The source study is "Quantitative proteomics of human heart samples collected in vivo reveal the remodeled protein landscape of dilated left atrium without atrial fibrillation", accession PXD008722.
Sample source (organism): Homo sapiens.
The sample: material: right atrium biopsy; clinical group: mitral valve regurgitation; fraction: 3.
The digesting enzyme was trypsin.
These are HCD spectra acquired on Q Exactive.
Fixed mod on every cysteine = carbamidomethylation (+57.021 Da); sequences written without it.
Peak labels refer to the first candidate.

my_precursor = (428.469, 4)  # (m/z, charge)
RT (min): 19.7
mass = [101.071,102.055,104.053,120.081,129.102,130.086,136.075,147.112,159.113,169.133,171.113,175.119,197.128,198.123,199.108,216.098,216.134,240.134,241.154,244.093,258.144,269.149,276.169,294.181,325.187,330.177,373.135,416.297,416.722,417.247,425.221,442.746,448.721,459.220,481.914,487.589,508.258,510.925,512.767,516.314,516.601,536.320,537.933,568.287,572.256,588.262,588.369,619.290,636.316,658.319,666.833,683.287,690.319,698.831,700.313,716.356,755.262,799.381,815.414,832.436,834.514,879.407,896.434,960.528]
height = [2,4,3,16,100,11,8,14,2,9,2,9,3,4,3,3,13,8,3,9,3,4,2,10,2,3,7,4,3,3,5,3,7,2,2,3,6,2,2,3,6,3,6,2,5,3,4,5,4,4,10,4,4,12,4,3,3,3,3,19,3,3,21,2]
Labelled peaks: {"imm. Q": 101.071, "imm. E": 102.055, "imm. M": 104.053, "imm. F": 120.081, "y1-H2O+": 129.102, "y1-NH3+": 130.086, "y1+": 147.112, "a2+": 159.113, "y2-H2O+": 276.169, "y2+": 294.181, "PVQ internal": 325.187, "SKN internal": 330.177, "NEE internal": 373.135, "y7-CH4SO++": 416.722, "y3+": 425.221, "y7++": 448.721, "SKNE internal": 459.220, "y4-CH4SO+": 508.258, "y8++": 512.767, "y13+++": 537.933, "y9-H2O++": 568.287, "y4+": 572.256, "y5-CH4SO+": 636.316, "y11-CH4SO++": 666.833, "y5-NH3+": 683.287, "y11-NH3++": 690.319, "y11++": 698.831, "y5+": 700.313, "y6+": 799.381, "y7-CH4SO+": 832.436, "y7-NH3+": 879.407, "y7+": 896.434, "y8-CH4SO+": 960.528}
Possible identities: {"VSKNEEKPVQM(ox)MFK": 0.90, "VSKNEEKPVQMM(ox)FK": 0.05}
Too few site-determining ions to place the modification firmly.
Modified residues: oxidation on M11
Formula: C74H123N19O23S2
Calculated mass: 1709.8481 Da
Bond coverage: 10 of 13
From protein: Serpin B6 (SERPINB6, P35237)
Protein positions: 189-202
Species: Homo sapiens
Order not shown by the fragments: S2-K3, N4-E6